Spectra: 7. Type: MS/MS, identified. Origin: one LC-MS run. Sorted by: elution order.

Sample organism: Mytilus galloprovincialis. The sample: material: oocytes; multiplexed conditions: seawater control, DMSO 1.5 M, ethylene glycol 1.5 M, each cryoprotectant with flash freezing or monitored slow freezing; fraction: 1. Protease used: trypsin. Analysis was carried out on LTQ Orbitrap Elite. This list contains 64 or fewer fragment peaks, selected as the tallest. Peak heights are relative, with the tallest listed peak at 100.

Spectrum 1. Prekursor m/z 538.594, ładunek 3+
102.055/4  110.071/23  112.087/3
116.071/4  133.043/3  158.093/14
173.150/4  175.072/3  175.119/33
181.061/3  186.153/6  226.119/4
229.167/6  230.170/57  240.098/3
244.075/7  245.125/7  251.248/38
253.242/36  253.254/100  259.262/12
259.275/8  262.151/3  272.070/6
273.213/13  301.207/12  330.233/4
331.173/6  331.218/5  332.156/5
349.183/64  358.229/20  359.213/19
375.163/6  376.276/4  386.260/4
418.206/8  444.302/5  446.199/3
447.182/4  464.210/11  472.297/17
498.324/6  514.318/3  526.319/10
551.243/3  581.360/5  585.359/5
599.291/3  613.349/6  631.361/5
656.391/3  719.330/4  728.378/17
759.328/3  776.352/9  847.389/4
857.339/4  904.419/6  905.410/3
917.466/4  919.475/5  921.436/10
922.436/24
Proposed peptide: [TMT6plex]-ELHDNC[Carbamidomethyl]QQNAR [90%]
Backbone bonds with an ion: 4 of 10
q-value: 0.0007
Interpreted peaks:
102.055/4 [E immonium]  110.071/23 [H immonium]  112.087/3 [R-NH3 immonium]
116.071/4 [?]  133.043/3 [C(cam) immonium]  158.093/14 [y1-NH3]
173.150/4 [?]  175.072/3 [?]  175.119/33 [y1]
181.061/3 [?]  186.153/6 [?]  226.119/4 [?]
229.167/6 [?]  230.170/57 [whole tag]  240.098/3 [?]
244.075/7 [?]  245.125/7 [?]  251.248/38 [?]
253.242/36 [?]  253.254/100 [?]  259.262/12 [?]
259.275/8 [?]  262.151/3 [?]  272.070/6 [?]
273.213/13 [?]  301.207/12 [?]  330.233/4 [?]
331.173/6 [?]  331.218/5 [a1]  332.156/5 [?]
349.183/64 [?]  358.229/20 [?]  359.213/19 [b1]
375.163/6 [?]  376.276/4 [?]  386.260/4 [?]
418.206/8 [?]  444.302/5 [a2]  446.199/3 [?]
447.182/4 [?]  464.210/11 [?]  472.297/17 [b2]
498.324/6 [?]  514.318/3 [?]  526.319/10 [?]
551.243/3 [?]  581.360/5 [a3]  585.359/5 [?]
599.291/3 [y5-NH3]  613.349/6 [?]  631.361/5 [?]
656.391/3 [?]  719.330/4 [?]  728.378/17 [?]
759.328/3 [y6-NH3]  776.352/9 [y6]  847.389/4 [?]
857.339/4 [?]  904.419/6 [?]  905.410/3 [?]
917.466/4 [?]  919.475/5 [?]  921.436/10 [?]
922.436/24 [?]

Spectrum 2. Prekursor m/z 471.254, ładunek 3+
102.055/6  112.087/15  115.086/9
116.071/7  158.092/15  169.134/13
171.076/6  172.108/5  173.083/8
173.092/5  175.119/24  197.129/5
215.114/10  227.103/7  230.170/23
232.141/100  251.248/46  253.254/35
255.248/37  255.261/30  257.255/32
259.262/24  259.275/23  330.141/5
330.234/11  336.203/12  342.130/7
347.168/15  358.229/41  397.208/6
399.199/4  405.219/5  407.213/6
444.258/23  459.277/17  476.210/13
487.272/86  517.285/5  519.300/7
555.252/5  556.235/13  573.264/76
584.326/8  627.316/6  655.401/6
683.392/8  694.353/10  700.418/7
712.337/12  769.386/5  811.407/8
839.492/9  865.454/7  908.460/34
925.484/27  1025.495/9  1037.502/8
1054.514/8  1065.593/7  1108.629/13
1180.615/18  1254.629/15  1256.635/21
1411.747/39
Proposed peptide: [TMT6plex]-QEPVRPEDGR [99%]
Backbone bonds with an ion: 9 of 9
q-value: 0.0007
Interpreted peaks:
102.055/6 [E immonium]  112.087/15 [R-NH3 immonium]  115.086/9 [?]
116.071/7 [?]  158.092/15 [y1-NH3]  169.134/13 [int. PV-CO]
171.076/6 [?]  172.108/5 [?]  173.083/8 [?]
173.092/5 [?]  175.119/24 [y1]  197.129/5 [int. PV]
215.114/10 [y2-NH3]  227.103/7 [int. EP]  230.170/23 [whole tag]
232.141/100 [y2]  251.248/46 [?]  253.254/35 [?]
255.248/37 [?]  255.261/30 [?]  257.255/32 [?]
259.262/24 [?]  259.275/23 [?]  330.141/5 [y3-NH3]
330.234/11 [a1]  336.203/12 [?]  342.130/7 [int. PED]
347.168/15 [y3]  358.229/41 [b1]  397.208/6 [?]
399.199/4 [?]  405.219/5 [?]  407.213/6 [?]
444.258/23 [?]  459.277/17 [a2]  476.210/13 [y4]
487.272/86 [b2]  517.285/5 [?]  519.300/7 [?]
555.252/5 [y5-H2O]  556.235/13 [y5-NH3]  573.264/76 [y5]
584.326/8 [b3]  627.316/6 [?]  655.401/6 [a4]
683.392/8 [b4]  694.353/10 [int. PVRPED]  700.418/7 [?]
712.337/12 [y6-NH3]  769.386/5 [?]  811.407/8 [y7-NH3]
839.492/9 [b5]  865.454/7 [?]  908.460/34 [y8-NH3]
925.484/27 [y8]  1025.495/9 [?]  1037.502/8 [y9-NH3]
1054.514/8 [?]  1065.593/7 [b7]  1108.629/13 [?]
1180.615/18 [b8]  1254.629/15 [?]  1256.635/21 [?]
1411.747/39 [precursor]

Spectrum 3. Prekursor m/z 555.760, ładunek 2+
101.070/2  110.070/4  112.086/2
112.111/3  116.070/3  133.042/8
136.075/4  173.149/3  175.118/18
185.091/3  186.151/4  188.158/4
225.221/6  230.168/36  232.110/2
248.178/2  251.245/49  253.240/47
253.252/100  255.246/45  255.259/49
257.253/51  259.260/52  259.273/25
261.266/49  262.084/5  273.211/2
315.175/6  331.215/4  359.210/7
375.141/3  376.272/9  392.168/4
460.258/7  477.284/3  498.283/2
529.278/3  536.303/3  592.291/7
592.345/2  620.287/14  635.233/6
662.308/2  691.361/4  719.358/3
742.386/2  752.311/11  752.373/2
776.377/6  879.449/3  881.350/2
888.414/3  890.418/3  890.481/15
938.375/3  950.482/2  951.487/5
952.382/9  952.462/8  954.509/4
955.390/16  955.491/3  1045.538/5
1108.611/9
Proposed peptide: [TMT6plex]-ETC[Carbamidomethyl]VGC[Carbamidomethyl]R [90%]
Backbone bonds with an ion: 6 of 6
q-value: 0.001
Interpreted peaks:
101.070/2 [?]  110.070/4 [?]  112.086/2 [R-NH3 immonium]
112.111/3 [?]  116.070/3 [?]  133.042/8 [C(cam) immonium]
136.075/4 [?]  173.149/3 [?]  175.118/18 [y1]
185.091/3 [?]  186.151/4 [?]  188.158/4 [?]
225.221/6 [?]  230.168/36 [whole tag]  232.110/2 [?]
248.178/2 [?]  251.245/49 [?]  253.240/47 [?]
253.252/100 [?]  255.246/45 [?]  255.259/49 [?]
257.253/51 [?]  259.260/52 [?]  259.273/25 [?]
261.266/49 [?]  262.084/5 [?]  273.211/2 [?]
315.175/6 [?]  331.215/4 [a1]  359.210/7 [b1]
375.141/3 [y3-NH3]  376.272/9 [?]  392.168/4 [y3]
460.258/7 [b2]  477.284/3 [?]  498.283/2 [?]
529.278/3 [?]  536.303/3 [?]  592.291/7 [a3]
592.345/2 [?]  620.287/14 [b3]  635.233/6 [?]
662.308/2 [?]  691.361/4 [a4]  719.358/3 [b4]
742.386/2 [?]  752.311/11 [y6]  752.373/2 [?]
776.377/6 [b5]  879.449/3 [?]  881.350/2 [?]
888.414/3 [?]  890.418/3 [?]  890.481/15 [?]
938.375/3 [?]  950.482/2 [?]  951.487/5 [?]
952.382/9 [?]  952.462/8 [?]  954.509/4 [?]
955.390/16 [?]  955.491/3 [?]  1045.538/5 [?]
1108.611/9 [?]

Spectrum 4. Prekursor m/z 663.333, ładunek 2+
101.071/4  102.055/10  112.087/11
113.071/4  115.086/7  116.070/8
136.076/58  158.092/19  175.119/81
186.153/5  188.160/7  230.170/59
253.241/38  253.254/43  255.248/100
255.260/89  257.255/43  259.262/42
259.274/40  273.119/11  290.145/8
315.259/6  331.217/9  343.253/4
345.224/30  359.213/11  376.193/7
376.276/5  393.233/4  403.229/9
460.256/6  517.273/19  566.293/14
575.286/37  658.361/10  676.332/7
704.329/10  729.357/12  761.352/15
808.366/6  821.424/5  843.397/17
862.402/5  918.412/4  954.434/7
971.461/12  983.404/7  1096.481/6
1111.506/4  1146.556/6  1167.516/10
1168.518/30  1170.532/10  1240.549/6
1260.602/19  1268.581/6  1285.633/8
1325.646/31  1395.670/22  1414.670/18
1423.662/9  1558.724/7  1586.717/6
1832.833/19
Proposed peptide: [TMT6plex]-IGEEYEGSGR [85%]
Backbone bonds with an ion: 5 of 9
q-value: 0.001
Interpreted peaks:
101.071/4 [?]  102.055/10 [E immonium]  112.087/11 [R-NH3 immonium]
113.071/4 [?]  115.086/7 [?]  116.070/8 [?]
136.076/58 [Y immonium]  158.092/19 [y1-NH3]  175.119/81 [y1]
186.153/5 [?]  188.160/7 [?]  230.170/59 [whole tag]
253.241/38 [?]  253.254/43 [?]  255.248/100 [?]
255.260/89 [?]  257.255/43 [?]  259.262/42 [?]
259.274/40 [?]  273.119/11 [?]  290.145/8 [?]
315.259/6 [a1]  331.217/9 [?]  343.253/4 [b1]
345.224/30 [?]  359.213/11 [?]  376.193/7 [y4]
376.276/5 [?]  393.233/4 [?]  403.229/9 [?]
460.256/6 [?]  517.273/19 [?]  566.293/14 [?]
575.286/37 [?]  658.361/10 [b4]  676.332/7 [?]
704.329/10 [?]  729.357/12 [?]  761.352/15 [?]
808.366/6 [?]  821.424/5 [b5]  843.397/17 [?]
862.402/5 [?]  918.412/4 [?]  954.434/7 [?]
971.461/12 [?]  983.404/7 [y9]  1096.481/6 [?]
1111.506/4 [?]  1146.556/6 [?]  1167.516/10 [?]
1168.518/30 [?]  1170.532/10 [?]  1240.549/6 [?]
1260.602/19 [?]  1268.581/6 [?]  1285.633/8 [?]
1325.646/31 [precursor]  1395.670/22 [?]  1414.670/18 [?]
1423.662/9 [?]  1558.724/7 [?]  1586.717/6 [?]
1832.833/19 [?]
Probably co-isolated: [TMT6plex]-ETDEGTRQNYYLDR (3+, m/z 663.66): y2 290.145, y3 403.229, b2 460.256, y4 566.293, b3 575.286, b4 704.329, y5 729.357, b5 761.352, y6 843.397, b6 862.402, y7 971.461, b8 1146.556, b9 1260.602, y10 1285.633, y11 1414.670, b10 1423.662, b11 1586.717

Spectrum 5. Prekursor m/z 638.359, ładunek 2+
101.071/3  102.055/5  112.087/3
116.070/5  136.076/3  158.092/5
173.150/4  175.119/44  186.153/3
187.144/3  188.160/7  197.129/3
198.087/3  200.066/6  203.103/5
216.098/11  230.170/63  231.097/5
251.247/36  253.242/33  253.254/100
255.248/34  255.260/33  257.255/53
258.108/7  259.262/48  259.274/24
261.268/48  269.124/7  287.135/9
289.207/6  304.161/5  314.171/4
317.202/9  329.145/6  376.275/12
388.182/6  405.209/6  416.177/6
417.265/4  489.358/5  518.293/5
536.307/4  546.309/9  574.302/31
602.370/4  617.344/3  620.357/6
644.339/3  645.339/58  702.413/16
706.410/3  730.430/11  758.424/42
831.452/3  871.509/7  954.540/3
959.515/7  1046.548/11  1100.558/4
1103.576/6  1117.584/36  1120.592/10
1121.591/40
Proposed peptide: [TMT6plex]-SQEALITER [99%]
Backbone bonds with an ion: 8 of 8
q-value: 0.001
Interpreted peaks:
101.071/3 [Q immonium]  102.055/5 [E immonium]  112.087/3 [R-NH3 immonium]
116.070/5 [?]  136.076/3 [?]  158.092/5 [y1-NH3]
173.150/4 [?]  175.119/44 [y1]  186.153/3 [?]
187.144/3 [?]  188.160/7 [?]  197.129/3 [?]
198.087/3 [?]  200.066/6 [?]  203.103/5 [?]
216.098/11 [?]  230.170/63 [whole tag]  231.097/5 [?]
251.247/36 [?]  253.242/33 [?]  253.254/100 [?]
255.248/34 [?]  255.260/33 [?]  257.255/53 [?]
258.108/7 [?]  259.262/48 [?]  259.274/24 [?]
261.268/48 [?]  269.124/7 [?]  287.135/9 [y2-NH3]
289.207/6 [a1]  304.161/5 [y2]  314.171/4 [int. EAL]
317.202/9 [b1]  329.145/6 [int. QEA]  376.275/12 [?]
388.182/6 [y3-NH3]  405.209/6 [y3]  416.177/6 [?]
417.265/4 [a2]  489.358/5 [?]  518.293/5 [y4]
536.307/4 [?]  546.309/9 [a3]  574.302/31 [b3]
602.370/4 [?]  617.344/3 [a4]  620.357/6 [?]
644.339/3 [?]  645.339/58 [b4]  702.413/16 [y6]
706.410/3 [?]  730.430/11 [a5]  758.424/42 [b5]
831.452/3 [y7]  871.509/7 [b6]  954.540/3 [b7-H2O]
959.515/7 [y8]  1046.548/11 [?]  1100.558/4 [?]
1103.576/6 [?]  1117.584/36 [?]  1120.592/10 [?]
1121.591/40 [?]

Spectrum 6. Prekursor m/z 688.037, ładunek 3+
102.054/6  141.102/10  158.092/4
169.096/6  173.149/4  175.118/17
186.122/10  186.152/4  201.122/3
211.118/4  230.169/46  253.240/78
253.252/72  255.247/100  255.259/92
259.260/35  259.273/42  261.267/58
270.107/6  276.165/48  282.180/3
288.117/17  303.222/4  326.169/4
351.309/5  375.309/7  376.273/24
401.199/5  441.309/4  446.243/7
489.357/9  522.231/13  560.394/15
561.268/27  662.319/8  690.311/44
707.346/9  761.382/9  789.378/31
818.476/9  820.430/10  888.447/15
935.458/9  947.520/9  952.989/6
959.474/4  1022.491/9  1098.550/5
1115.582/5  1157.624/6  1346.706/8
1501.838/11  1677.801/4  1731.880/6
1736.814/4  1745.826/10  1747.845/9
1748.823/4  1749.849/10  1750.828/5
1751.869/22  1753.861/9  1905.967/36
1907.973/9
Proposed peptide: [TMT6plex]-TDDEVVAREEEAIK[TMT6plex] [99%]
Backbone bonds with an ion: 12 of 13
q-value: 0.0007
Interpreted peaks:
102.054/6 [E immonium]  141.102/10 [?]  158.092/4 [?]
169.096/6 [?]  173.149/4 [?]  175.118/17 [?]
186.122/10 [?]  186.152/4 [?]  201.122/3 [?]
211.118/4 [?]  230.169/46 [whole tag]  253.240/78 [?]
253.252/72 [?]  255.247/100 [?]  255.259/92 [?]
259.260/35 [?]  259.273/42 [?]  261.267/58 [?]
270.107/6 [?]  276.165/48 [?]  282.180/3 [?]
288.117/17 [?]  303.222/4 [a1]  326.169/4 [?]
351.309/5 [?]  375.309/7 [?]  376.273/24 [y1]
401.199/5 [?]  441.309/4 [?]  446.243/7 [b2]
489.357/9 [y2]  522.231/13 [?]  560.394/15 [y3]
561.268/27 [b3]  662.319/8 [a4]  690.311/44 [b4]
707.346/9 [?]  761.382/9 [a5]  789.378/31 [b5]
818.476/9 [y5]  820.430/10 [?]  888.447/15 [b6]
935.458/9 [?]  947.520/9 [y6]  952.989/6 [?]
959.474/4 [b7]  1022.491/9 [?]  1098.550/5 [b8-NH3]
1115.582/5 [b8]  1157.624/6 [y8-NH3]  1346.706/8 [?]
1501.838/11 [y11]  1677.801/4 [?]  1731.880/6 [y13]
1736.814/4 [?]  1745.826/10 [?]  1747.845/9 [?]
1748.823/4 [?]  1749.849/10 [?]  1750.828/5 [?]
1751.869/22 [?]  1753.861/9 [?]  1905.967/36 [?]
1907.973/9 [?]

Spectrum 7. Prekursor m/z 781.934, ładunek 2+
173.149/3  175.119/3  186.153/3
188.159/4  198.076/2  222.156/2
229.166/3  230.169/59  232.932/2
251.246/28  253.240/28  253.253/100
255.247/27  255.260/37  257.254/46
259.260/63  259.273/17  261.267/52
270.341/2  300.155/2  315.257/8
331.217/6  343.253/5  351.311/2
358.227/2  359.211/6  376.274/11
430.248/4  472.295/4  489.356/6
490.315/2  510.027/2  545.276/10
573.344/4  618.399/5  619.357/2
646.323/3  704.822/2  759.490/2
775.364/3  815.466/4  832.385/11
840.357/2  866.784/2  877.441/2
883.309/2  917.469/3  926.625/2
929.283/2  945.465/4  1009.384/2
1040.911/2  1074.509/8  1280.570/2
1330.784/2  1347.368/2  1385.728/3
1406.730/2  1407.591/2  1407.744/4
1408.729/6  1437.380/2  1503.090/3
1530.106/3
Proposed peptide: [TMT6plex]-EADTEGLEIK[TMT6plex] [90%]
Backbone bonds with an ion: 9 of 9
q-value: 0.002
Interpreted peaks:
173.149/3 [?]  175.119/3 [?]  186.153/3 [?]
188.159/4 [?]  198.076/2 [?]  222.156/2 [?]
229.166/3 [?]  230.169/59 [whole tag]  232.932/2 [?]
251.246/28 [?]  253.240/28 [?]  253.253/100 [?]
255.247/27 [?]  255.260/37 [?]  257.254/46 [?]
259.260/63 [?]  259.273/17 [?]  261.267/52 [?]
270.341/2 [?]  300.155/2 [?]  315.257/8 [?]
331.217/6 [a1]  343.253/5 [?]  351.311/2 [?]
358.227/2 [?]  359.211/6 [b1]  376.274/11 [y1]
430.248/4 [b2]  472.295/4 [?]  489.356/6 [y2]
490.315/2 [?]  510.027/2 [?]  545.276/10 [b3]
573.344/4 [?]  618.399/5 [y3]  619.357/2 [?]
646.323/3 [b4]  704.822/2 [?]  759.490/2 [?]
775.364/3 [b5]  815.466/4 [?]  832.385/11 [b6]
840.357/2 [?]  866.784/2 [?]  877.441/2 [?]
883.309/2 [?]  917.469/3 [a7]  926.625/2 [?]
929.283/2 [?]  945.465/4 [b7]  1009.384/2 [?]
1040.911/2 [?]  1074.509/8 [b8]  1280.570/2 [?]
1330.784/2 [?]  1347.368/2 [?]  1385.728/3 [?]
1406.730/2 [?]  1407.591/2 [?]  1407.744/4 [?]
1408.729/6 [?]  1437.380/2 [?]  1503.090/3 [?]
1530.106/3 [?]